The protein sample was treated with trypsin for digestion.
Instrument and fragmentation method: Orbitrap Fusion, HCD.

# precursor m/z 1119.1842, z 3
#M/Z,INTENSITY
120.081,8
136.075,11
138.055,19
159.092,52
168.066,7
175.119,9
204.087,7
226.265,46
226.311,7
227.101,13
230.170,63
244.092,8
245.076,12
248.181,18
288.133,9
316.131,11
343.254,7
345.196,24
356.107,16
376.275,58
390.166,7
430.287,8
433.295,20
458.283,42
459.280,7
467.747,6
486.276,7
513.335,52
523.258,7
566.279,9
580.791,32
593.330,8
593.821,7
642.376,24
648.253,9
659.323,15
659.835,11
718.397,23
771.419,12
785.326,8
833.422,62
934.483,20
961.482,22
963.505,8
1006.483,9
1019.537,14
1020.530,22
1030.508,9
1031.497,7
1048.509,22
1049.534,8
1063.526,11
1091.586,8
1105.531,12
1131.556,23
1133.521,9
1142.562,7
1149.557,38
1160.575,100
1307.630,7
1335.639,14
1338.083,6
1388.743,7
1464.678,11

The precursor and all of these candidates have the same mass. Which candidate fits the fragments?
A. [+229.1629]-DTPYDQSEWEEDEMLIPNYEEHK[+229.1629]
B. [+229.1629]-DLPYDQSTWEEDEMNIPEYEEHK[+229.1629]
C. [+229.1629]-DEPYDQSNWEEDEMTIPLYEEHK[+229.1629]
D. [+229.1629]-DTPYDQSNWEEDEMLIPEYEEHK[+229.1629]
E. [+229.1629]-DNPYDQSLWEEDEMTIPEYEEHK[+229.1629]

The peptide is [+229.1629]-DLPYDQSTWEEDEMNIPEYEEHK[+229.1629] (B). A count of matched b and y ions gives 8 for A, 18 for B, 7 for C, 10 for D and 10 for E.

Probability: 99%
Identified fragments: 1160.58 [y7], 230.17 [tag ion], 833.42 [b5], 376.28 [y1], 159.09 [immonium W], 513.34 [y2], 458.28 [b2], 1149.56 [b8], 580.79 [y7 2+], 345.20 [b1], 642.38 [y3], 718.40 [b4], 1131.56 [b8-H2O], 961.48 [b6], 1048.51 [b7], 934.48 [y5], 1335.64 [b9], 227.10 [int. PE], 771.42 [y4], 245.08 [int. ED], 316.13 [int. WE], 136.08 [immonium Y], 1464.68 [b10], 1063.53 [y6], 1030.51 [b7-H2O], 648.25 [int. PEYEE], 288.13 [int. TW], 430.29 [a2], 244.09 [int. DQ], 1142.56 [y7-H2O], 390.17 [int. PEY], 523.26 [y6-H2O 2+], 467.75 [y5 2+]